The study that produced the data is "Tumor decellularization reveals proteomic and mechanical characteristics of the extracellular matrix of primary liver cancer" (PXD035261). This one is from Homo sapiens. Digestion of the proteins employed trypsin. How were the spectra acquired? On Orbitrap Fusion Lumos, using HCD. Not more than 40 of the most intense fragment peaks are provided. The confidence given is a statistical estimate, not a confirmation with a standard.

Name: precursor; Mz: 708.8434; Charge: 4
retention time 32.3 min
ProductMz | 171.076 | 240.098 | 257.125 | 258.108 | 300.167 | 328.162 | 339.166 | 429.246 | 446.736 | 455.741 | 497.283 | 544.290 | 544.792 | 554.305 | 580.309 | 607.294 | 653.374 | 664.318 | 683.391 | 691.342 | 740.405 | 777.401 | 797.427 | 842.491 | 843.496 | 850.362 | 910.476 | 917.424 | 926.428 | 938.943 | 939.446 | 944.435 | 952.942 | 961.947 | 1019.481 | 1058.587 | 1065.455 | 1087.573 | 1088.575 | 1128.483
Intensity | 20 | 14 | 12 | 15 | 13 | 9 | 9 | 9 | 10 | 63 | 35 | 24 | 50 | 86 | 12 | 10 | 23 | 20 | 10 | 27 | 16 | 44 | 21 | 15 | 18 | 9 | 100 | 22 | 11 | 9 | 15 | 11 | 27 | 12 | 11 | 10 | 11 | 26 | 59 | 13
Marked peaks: no assignments
Assignment: unassigned